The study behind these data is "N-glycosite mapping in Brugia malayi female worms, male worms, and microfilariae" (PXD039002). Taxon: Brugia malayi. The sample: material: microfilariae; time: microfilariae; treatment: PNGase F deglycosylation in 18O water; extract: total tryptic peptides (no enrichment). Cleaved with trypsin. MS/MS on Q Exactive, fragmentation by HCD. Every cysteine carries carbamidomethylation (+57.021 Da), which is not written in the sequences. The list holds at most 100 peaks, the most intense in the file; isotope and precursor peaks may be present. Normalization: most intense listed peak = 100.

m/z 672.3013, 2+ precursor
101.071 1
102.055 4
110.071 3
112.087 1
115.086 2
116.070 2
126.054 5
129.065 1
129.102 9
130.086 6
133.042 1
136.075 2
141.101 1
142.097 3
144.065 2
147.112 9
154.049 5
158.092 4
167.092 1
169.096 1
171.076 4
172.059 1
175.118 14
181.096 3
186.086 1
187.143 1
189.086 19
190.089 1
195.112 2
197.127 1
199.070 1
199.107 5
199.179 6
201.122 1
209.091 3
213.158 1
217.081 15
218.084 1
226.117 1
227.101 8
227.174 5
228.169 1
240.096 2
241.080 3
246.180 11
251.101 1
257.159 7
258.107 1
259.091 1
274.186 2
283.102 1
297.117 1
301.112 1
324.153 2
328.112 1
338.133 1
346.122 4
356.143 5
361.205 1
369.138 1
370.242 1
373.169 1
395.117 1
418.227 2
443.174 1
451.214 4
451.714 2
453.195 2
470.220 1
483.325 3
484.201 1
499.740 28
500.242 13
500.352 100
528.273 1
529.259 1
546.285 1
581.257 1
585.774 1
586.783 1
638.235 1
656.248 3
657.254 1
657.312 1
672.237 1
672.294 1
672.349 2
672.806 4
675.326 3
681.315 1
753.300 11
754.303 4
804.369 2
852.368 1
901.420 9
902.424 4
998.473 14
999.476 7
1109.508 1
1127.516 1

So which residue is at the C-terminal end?
Lysine (K)

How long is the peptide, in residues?
It has 12 residues.

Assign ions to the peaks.
101.07 [immonium Q]; 102.06 [immonium E]; 129.10 [y1-H2O]; 130.09 [y1-NH3]; 147.11 [y1]; 189.09 [a2]; 190.09 [a2 isotope]; 199.07 [b2-H2O]; 217.08 [b2]; 218.08 [b2 isotope]; 228.17 [y2-H2O]; 246.18 [y2]; 301.11 [int QGD]; 324.15 [int EPP]; 328.11 [b3-H2O]; 338.13 [int EEP-H2O]; 346.12 [b3]; 356.14 [int EEP]; 361.21 [y3]; 418.23 [y4]; 443.17 [b4]; 451.21 [y8++]; 451.71 [y8++ isotope]; 453.20 [int EEPP]; 484.20 [int PEEQ]; 499.74 [y9++]; 500.24 [y9++ isotope]; 528.27 [y5-H2O]; 529.26 [y5-NH3]; 546.29 [y5]; 581.26 [int PPEEQ]; 656.25 [int PEEQGD]; 657.25 [int PEEQGD isotope]; 657.31 [y6-H2O]; 672.29 [precursor++]; 675.33 [y6]; 804.37 [y7]; 901.42 [y8]; 902.42 [y8 isotope]; 998.47 [y9]; 999.48 [y9 isotope]; 1109.51 [y10-H2O]; 1127.52 [y10]

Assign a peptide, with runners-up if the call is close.
SEEPPEEQGDVK (prob. 0.99)